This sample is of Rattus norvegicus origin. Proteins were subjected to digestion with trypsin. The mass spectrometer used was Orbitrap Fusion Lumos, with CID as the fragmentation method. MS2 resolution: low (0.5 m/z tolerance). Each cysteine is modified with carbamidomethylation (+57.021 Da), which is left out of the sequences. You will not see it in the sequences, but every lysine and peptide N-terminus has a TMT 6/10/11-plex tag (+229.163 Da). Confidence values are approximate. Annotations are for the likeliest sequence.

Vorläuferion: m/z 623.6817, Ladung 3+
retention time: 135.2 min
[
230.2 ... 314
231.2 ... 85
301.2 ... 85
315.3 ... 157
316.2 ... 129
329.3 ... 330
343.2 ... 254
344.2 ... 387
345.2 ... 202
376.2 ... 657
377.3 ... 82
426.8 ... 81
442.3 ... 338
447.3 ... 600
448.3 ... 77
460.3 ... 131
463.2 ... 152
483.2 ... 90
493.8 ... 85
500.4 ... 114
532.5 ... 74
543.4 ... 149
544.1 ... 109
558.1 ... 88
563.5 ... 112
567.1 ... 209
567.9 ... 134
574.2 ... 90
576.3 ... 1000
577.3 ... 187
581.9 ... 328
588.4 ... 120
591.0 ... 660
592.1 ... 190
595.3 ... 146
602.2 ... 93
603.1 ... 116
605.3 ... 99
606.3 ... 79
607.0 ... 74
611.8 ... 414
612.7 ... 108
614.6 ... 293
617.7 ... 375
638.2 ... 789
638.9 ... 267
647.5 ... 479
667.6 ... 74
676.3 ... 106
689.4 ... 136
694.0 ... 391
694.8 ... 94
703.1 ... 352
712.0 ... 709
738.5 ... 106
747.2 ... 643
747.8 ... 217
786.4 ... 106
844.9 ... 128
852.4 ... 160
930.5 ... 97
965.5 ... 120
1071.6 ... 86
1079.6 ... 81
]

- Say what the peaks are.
  376.2: y1 +K
447.3: y2 +A
576.3: y3 +E
689.4: y4 +L
852.4: b5
965.5: b6 +L
483.2: b6(2+)
1079.6: b7 +N
591.0: b8(2+) +T
647.5: b9(2+) +L
712.0: b10(2+) +E
747.2: b11(2+) +A
543.4: b3-H2O
581.9: b8-H2O(2+)
638.2: b9-H2O(2+)
703.1: b10-H2O(2+)
738.5: b11-H2O(2+)
617.7: prec-H2O(3+)
377.3: y1 13C
448.3: y2 13C
577.3: y3 13C

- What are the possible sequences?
  #1 TTEYQLNTLEAK (99%)

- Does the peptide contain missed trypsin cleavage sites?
  None.

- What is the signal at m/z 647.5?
  For m/z 647.5, the assignment is b9(2+): the first 9 residues (TTEYQLNTL), charge 2+.

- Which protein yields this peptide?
  Keratin, type I cytoskeletal 20 (Krt20, P25030), residues 386 to 397.

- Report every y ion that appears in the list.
  y1, y2, y3 and y4.